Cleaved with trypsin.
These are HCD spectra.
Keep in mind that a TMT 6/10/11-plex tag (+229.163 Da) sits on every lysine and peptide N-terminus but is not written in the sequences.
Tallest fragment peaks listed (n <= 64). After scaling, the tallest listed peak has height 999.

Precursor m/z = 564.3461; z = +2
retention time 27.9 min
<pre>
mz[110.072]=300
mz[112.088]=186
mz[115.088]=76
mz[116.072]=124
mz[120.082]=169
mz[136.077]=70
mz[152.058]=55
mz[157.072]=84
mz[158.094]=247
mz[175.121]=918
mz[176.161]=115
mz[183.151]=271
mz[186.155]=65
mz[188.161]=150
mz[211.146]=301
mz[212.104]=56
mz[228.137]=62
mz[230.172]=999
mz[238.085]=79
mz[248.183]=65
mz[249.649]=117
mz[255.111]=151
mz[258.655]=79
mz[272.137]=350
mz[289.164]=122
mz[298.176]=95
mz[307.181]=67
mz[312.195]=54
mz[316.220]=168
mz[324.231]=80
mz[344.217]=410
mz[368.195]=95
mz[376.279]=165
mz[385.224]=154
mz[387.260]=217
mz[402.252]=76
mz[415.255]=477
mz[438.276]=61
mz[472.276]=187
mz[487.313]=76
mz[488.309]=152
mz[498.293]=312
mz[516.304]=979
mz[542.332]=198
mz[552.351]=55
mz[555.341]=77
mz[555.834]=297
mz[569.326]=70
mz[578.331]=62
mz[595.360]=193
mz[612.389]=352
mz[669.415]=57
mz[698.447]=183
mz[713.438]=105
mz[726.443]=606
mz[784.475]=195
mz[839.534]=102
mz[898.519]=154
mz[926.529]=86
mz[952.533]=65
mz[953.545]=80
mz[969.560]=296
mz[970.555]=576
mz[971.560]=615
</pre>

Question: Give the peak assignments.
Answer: y1+ +R at 175.121 | y2+ +N at 289.164 | y3+ +L at 402.252 | y5+ +PL at 612.389 | y6+ +T at 713.438 | y7+ +A at 784.475 | b1+ +N at 344.217 | b2+ +A at 415.255 | b3+ +T at 516.304 | b5+ +PL at 726.443 | b6+ +L at 839.534 | y1-NH3+ at 158.094 | y2-NH3+ at 272.137 | y3-NH3+ at 385.224 | y5-NH3+ at 595.360 | b3-H2O+ at 498.293 | a1+ at 316.220 | a2+ at 387.260 | a3+ at 488.309 | a5+ at 698.447 | p-H2O++ at 555.341 | p-NH3++ at 555.834 | int PL-CO at 183.151 | int PL at 211.146 | int LN at 228.137 | int TPL at 312.195 | int PLL at 324.231 | int PLLN at 438.276 | R-NH3 immonium at 112.088 | tag ion at 230.172

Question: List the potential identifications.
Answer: NATPLLNR
Probability correct: 99%

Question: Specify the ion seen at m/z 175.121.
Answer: The peak at m/z 175.121 is assigned to y1+, which represents the last residue (R), charge 1+.

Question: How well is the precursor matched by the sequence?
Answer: The expected m/z is 564.3403, making the error +10.2 ppm.

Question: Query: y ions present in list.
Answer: y1, y2, y3, y5, y6 and y7.

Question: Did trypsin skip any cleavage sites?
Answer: No, none.